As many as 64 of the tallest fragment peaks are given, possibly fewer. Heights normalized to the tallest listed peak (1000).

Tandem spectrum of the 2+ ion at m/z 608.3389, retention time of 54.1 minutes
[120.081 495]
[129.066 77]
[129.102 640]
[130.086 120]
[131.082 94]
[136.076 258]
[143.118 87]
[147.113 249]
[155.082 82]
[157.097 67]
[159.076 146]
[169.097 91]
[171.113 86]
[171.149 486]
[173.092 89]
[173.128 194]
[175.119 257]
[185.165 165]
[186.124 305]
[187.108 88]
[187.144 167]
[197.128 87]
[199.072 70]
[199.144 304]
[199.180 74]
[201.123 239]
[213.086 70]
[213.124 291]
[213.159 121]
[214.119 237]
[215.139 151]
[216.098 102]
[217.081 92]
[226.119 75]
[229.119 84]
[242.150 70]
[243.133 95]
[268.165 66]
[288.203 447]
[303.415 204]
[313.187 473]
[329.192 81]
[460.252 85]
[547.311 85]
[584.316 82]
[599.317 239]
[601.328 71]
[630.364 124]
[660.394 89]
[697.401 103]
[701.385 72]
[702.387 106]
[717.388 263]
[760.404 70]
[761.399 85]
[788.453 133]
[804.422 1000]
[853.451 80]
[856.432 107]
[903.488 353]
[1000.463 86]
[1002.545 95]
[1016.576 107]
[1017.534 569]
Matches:
1) VVNVSSGLGDLR (secure, 99%)
Modified residues: none
Elemental formula: C51H90N16O18
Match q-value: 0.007
Order not fixed by the main ion series: G7-L8, G9-D10
Ions assigned: {"175.119": "y1 +R", "288.203": "y2 +L", "460.252": "y4 +GD", "630.364": "y6 +GL", "717.388": "y7 +S", "804.422": "y8 +S", "903.488": "y9 +V", "1017.534": "y10 +N", "199.144": "b2 +VV", "313.187": "b3 +N", "171.149": "a2"}

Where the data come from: Protein cleavage by trypsin. Fragmentation = HCD.